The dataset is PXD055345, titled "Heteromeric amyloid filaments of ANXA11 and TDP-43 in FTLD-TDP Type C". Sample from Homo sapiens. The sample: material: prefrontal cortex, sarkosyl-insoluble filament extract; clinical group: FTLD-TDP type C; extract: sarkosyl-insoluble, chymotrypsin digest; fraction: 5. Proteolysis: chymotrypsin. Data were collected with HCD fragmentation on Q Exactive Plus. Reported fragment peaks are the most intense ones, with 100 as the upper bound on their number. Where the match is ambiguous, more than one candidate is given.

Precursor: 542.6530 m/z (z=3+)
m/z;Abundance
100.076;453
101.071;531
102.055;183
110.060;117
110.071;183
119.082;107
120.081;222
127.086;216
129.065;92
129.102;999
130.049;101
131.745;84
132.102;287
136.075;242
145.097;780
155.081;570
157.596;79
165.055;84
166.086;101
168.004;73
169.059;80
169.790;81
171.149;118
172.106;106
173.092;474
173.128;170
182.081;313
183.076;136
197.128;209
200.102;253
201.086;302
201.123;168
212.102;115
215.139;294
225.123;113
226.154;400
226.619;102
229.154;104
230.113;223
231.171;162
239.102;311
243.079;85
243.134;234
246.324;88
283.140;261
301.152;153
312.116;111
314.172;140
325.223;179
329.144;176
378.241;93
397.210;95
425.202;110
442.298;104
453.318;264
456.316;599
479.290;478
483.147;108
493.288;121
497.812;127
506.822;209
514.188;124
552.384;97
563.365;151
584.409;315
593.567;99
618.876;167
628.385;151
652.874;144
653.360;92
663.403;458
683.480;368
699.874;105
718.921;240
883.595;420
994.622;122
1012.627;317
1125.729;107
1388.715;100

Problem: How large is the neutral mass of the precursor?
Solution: 1624.937 Da; that is (m/z − 1.00728) times 3.

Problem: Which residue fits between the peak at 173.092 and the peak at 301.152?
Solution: Taking the difference yields 128.060, in agreement with glutamine (Q), residue mass 128.059.

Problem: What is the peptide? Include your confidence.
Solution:
#1 ATQAEIESIVKPKVL (prob. 0.99)

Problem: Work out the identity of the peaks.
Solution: 101.07 immonium Q; 102.06 immonium E; 132.10 y1; 145.10 a2; 155.08 b2-H2O; 173.09 b2; 231.17 y2; 283.14 b3-H2O; 301.15 b3; 314.17 int. AEI; 325.22 int. VKP; 329.14 int. QAE; 442.30 y8++; 453.32 int. VKPK; 456.32 y4; 497.81 y9-H2O++; 506.82 y9++; 563.37 y10++; 584.41 y5; 618.88 y11-H2O++; 663.40 y12++; 683.48 y6; 718.92 y13-NH3++; 883.60 y8; 994.62 y9-H2O; 1012.63 y9; 1125.73 y10

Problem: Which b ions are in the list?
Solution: b2 and b3.